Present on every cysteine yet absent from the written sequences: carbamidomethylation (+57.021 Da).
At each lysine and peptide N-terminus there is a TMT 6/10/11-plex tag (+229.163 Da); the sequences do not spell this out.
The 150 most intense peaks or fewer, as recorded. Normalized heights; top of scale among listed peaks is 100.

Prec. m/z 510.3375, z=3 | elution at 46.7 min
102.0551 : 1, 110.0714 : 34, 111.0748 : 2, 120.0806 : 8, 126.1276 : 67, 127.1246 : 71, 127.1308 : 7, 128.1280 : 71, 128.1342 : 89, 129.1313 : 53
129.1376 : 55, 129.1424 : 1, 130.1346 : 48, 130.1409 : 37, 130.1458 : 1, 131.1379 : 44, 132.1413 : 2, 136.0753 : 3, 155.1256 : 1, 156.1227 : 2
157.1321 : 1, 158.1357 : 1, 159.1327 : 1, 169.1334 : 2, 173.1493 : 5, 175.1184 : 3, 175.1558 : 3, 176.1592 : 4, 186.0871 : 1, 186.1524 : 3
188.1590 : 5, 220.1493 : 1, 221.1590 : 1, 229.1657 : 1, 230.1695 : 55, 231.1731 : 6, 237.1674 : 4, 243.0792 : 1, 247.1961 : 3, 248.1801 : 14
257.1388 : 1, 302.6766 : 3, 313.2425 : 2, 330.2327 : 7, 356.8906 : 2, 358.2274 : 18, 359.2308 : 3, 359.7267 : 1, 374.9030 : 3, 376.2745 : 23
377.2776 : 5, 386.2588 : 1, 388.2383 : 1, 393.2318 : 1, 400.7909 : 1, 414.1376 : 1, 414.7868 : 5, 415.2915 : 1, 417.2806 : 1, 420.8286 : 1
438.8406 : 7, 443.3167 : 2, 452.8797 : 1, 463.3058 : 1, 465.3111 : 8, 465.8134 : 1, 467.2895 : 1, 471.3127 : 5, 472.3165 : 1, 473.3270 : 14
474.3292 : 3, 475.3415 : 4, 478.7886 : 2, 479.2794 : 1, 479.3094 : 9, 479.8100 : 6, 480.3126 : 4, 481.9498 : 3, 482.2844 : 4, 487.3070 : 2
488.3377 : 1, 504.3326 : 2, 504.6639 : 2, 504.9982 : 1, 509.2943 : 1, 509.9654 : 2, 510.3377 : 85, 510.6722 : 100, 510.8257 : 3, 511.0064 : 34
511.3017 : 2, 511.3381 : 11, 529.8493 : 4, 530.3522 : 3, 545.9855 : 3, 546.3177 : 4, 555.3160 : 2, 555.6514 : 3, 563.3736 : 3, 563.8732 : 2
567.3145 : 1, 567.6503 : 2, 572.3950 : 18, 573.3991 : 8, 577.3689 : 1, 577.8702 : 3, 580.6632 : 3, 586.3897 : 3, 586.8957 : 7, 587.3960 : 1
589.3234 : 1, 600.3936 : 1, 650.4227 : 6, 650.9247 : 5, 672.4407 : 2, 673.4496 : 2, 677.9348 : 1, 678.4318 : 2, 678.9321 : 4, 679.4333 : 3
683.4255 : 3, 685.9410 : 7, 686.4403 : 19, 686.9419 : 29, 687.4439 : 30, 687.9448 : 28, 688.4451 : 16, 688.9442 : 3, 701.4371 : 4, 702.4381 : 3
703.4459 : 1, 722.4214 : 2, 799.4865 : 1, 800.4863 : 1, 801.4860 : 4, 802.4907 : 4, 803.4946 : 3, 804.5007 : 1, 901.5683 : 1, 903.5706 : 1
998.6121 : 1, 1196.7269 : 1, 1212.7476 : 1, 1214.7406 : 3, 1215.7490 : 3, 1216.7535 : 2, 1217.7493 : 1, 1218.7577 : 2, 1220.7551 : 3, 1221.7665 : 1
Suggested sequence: QIKEPVK (confident, 99%)
Mods: only the fixed ones | Molecular formula: C62[13C]12H128N13[15N]3O17 | Monoisotopic mass: 1527.9957 Da | Precursor mass error: -3.3 ppm | Backbone bonds with an ion: 6 of 6 | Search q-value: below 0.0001 | Protein: PHD finger protein 14 (Phf14, Q9D4H9) | Protein positions: 796-802 | Protein's organism: Mus musculus | Observed mass: 1527.991 Da
Labelled peaks: immonium E at 102.0551, reporter ion at 126.1276, reporter ion at 127.1246, reporter ion at 127.1308, reporter ion at 128.1280, reporter ion at 128.1342, reporter ion at 129.1313, reporter ion at 129.1376, reporter ion at 129.1424, reporter ion at 130.1346, reporter ion at 130.1409, reporter ion at 130.1458, reporter ion at 131.1379, reporter ion 13C at 132.1413, tag ion at 230.1695, tag ion 13C at 231.1731, a1 at 330.2327, b1 at 358.2274, b1 13C at 359.2308, y1 at 376.2745, y1 13C at 377.2776, b3++ at 414.7868, b3++ 13C at 415.2915, a2 at 443.3167, b2 at 471.3127, b2 13C at 472.3165, y2 at 475.3415, b4++ at 479.3094, b4++ 13C at 479.8100, b4++ 13C2 at 480.3126, parent-H2O+++ at 504.3326, parent-H2O+++ 13C at 504.6639, parent-H2O+++ 13C2 at 504.9982, parent+++ at 510.3377, parent+++ 13C at 510.6722, parent+++ 13C2 at 511.0064, parent+++ 13C3 at 511.3381, y5++ at 529.8493, y5++ 13C at 530.3522, y3 at 572.3950, y3 13C at 573.3991, b6++ at 577.3689, y6++ at 586.3897, internal-IKE at 600.3936, y4-H2O at 683.4255, y4 at 701.4371, y4 13C at 702.4381, y4 13C2 at 703.4459

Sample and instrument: The sample analysed here came from Mus musculus. Experimental condition: material: CD4+ T cell blasts; extract: streptavidin affinity purification; mixed: p110δ-AviTag vs control pull-down, unstimulated vs TCR-stimulated. Cleavage enzyme: trypsin. How were the spectra acquired? On Q Exactive Plus, using HCD.